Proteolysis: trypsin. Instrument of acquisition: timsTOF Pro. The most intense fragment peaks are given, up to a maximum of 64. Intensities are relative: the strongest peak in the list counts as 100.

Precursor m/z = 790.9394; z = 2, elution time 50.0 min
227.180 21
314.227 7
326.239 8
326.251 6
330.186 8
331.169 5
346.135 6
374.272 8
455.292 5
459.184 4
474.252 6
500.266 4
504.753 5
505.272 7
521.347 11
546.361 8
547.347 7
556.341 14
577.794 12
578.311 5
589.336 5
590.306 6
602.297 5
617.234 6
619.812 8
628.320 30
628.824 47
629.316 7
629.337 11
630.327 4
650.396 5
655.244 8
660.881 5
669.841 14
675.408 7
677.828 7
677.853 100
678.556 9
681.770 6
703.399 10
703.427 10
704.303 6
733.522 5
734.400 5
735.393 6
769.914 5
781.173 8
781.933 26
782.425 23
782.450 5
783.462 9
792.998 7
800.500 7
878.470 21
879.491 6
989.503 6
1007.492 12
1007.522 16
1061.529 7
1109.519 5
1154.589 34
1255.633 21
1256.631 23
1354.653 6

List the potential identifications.
LIVTFENNEFKVK
Assignment confidence: near certain, 99%
Runners-up: none

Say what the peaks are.
374.272 = y3; 521.347 = y4; 650.396 = y5; 878.470 = y7; 1007.522 = y8; 1154.589 = y9; 577.794 = y9 2+; 1255.633 = y10; 628.320 = y10 2+; 677.853 = y11 2+; 734.400 = y12 2+; 326.239 = b3; 703.399 = b6; 989.503 = y8-H2O; 619.812 = y10-NH3 2+; 556.341 = b5-H2O; 675.408 = a6; 781.933 = parent-H2O 2+; 782.425 = parent-NH3 2+; 1256.631 = y10 M+1

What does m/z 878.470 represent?
At m/z 878.470: y7, corresponding to the last 7 residues (NNEFKVK), charge 1+.